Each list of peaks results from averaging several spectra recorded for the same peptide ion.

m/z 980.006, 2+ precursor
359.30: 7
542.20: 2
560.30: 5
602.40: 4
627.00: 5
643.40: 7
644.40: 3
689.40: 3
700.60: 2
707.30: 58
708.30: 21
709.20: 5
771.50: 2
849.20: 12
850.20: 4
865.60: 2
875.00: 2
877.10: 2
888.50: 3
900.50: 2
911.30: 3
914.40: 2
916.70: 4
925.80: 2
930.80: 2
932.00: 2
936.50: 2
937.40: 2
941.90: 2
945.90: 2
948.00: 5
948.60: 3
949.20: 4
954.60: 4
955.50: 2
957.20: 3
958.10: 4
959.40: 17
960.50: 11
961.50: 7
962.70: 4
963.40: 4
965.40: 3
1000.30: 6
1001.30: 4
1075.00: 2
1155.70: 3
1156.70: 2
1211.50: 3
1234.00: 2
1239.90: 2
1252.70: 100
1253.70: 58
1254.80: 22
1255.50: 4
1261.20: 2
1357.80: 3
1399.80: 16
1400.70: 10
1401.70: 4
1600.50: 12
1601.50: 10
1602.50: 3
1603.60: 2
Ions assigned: 359.30 y3+, 542.20 b5-H2O+, 560.30 b5+, 602.40 y6+, 627.00 y12++, 689.40 b6-H2O+, 707.30 b6+, 708.30 b6+ 13C, 849.20 y16++, 959.40 y9+, 960.50 y9+ 13C, 1000.30 b9+, 1001.30 b9+ 13C, 1155.70 y11+, 1156.70 y11+ 13C, 1252.70 y12+, 1253.70 y12+ 13C, 1357.80 b12+, 1399.80 y13+, 1400.70 y13+ 13C
Best candidate: M(ox)DPSLFPPVPLFSGVPSR
Estimated confidence: very likely, 90%
Modifications: oxidation on M1
Molecular formula: C91H139N21O25S
Share of listed intensity explained: 67%
Cleavages seen: 7 of 17
Protein: Mannosyl-oligosaccharide glucosidase (Mogs, O88941)
Residues: 421-438
Taxon: Rattus norvegicus
Order taken from the database: M1-D2, P3-L5, P8-V9, P10-F12, S13-V15, P16-R18

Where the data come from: The sample was prepared from Rattus norvegicus. Precursors were fragmented using CID. Fragment tolerance: 0.5 m/z.